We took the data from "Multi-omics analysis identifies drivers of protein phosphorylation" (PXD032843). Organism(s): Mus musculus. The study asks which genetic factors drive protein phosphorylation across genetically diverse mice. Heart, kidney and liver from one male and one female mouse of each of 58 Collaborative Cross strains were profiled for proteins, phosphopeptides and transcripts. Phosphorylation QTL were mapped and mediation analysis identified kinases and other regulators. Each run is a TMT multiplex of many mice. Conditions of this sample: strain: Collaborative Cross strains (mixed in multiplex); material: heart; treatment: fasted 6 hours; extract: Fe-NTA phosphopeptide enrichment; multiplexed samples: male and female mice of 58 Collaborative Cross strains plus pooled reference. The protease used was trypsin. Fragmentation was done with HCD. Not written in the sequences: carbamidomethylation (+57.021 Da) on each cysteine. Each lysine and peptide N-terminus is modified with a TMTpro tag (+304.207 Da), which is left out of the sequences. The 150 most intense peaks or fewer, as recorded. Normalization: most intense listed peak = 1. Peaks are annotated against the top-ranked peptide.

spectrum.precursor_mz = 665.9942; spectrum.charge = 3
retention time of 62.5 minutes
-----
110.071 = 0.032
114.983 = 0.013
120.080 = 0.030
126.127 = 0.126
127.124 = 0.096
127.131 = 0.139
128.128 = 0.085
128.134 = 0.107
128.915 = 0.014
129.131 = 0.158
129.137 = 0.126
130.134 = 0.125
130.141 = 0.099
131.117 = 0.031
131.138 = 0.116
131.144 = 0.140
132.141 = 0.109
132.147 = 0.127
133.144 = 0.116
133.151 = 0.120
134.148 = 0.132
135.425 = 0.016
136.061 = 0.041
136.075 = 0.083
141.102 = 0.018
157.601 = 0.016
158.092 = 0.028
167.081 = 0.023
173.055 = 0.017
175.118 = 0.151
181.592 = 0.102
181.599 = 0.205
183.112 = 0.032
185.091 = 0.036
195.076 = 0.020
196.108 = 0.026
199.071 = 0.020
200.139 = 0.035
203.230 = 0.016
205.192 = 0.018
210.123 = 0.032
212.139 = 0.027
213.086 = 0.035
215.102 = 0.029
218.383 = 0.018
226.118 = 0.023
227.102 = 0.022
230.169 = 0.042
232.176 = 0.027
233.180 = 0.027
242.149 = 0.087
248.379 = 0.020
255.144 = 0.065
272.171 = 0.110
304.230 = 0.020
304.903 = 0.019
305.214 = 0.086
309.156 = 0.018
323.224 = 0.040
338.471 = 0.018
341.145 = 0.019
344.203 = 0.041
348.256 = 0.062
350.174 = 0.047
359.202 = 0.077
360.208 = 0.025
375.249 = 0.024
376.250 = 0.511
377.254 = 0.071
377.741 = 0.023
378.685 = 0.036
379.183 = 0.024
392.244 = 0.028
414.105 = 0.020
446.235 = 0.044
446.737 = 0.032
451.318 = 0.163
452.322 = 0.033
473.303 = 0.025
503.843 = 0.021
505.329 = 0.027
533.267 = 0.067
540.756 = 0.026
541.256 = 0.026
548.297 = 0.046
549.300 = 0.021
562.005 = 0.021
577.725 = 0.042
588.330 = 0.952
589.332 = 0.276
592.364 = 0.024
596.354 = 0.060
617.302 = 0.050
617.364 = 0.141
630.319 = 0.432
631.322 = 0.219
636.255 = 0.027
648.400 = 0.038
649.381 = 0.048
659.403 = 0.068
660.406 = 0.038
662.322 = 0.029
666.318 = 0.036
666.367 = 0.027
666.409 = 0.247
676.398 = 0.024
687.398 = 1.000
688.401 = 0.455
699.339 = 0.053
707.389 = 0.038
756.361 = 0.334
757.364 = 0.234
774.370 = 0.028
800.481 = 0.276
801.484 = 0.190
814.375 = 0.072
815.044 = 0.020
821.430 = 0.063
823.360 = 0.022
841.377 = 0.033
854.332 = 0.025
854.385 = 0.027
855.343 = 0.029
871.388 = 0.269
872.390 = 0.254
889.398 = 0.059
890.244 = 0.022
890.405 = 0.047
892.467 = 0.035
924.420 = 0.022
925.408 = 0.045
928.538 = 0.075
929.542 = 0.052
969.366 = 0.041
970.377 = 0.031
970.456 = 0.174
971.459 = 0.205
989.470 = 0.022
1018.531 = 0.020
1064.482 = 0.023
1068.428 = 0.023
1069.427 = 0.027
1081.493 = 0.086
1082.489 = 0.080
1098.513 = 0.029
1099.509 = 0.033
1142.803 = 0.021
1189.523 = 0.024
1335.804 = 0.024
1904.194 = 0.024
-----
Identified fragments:
126.127 → reporter
127.124 → reporter
127.131 → reporter
128.128 → reporter
128.134 → reporter
129.131 → reporter
129.137 → reporter
130.134 → reporter
130.141 → reporter
131.138 → reporter
131.144 → reporter
132.141 → reporter
132.147 → reporter
133.144 → reporter
133.151 → reporter
134.148 → reporter
158.092 → y1-NH3
167.081 → internal PS-H2O
173.055 → internal DG
175.118 → y1
185.091 → internal PS
213.086 → internal PD
215.102 → internal DV
242.149 → internal LQ
255.144 → y2-NH3
272.171 → y2
305.214 → whole tag
348.256 → a1
350.174 → y7-H3PO4²⁺
359.202 → y3
360.208 → y3 M+1
376.250 → b1
377.254 → b1 M+1
378.685 → y8-H3PO4²⁺
379.183 → y8-H3PO4²⁺ M+1
446.235 → y4
473.303 → b2
533.267 → y5
588.330 → b3
589.332 → b3 M+1
630.319 → y6
631.322 → y6 M+1
659.403 → a4
660.406 → a4 M+1
687.398 → b4
688.401 → b4 M+1
699.339 → y7-H3PO4
756.361 → y8-H3PO4
757.364 → y8-H3PO4 M+1
800.481 → b5
801.484 → b5 M+1
854.332 → y8
871.388 → y9-H3PO4
872.390 → y9-H3PO4 M+1
928.538 → b6
929.542 → b6 M+1
969.366 → y9
970.377 → y9 M+1
970.456 → y10-H3PO4
971.459 → y10-H3PO4 M+1
1068.428 → y10
1069.427 → y10 M+1
1098.513 → y11-H3PO4
1099.509 → y11-H3PO4 M+1
Putative IDs:
1. APDVLQVDGS[Phospho]PSSSPR - 0.99
Mods: phosphorylation on S10; Formula: C75[13C]7H136N21[15N]2O32P; Calculated monoisotopic mass: 1994.9635 Da; Error: -1.4 ppm; Intensity explained: 73%; Cleavages seen: 14 of 15; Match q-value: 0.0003; Stretches of unproven order: G9-S10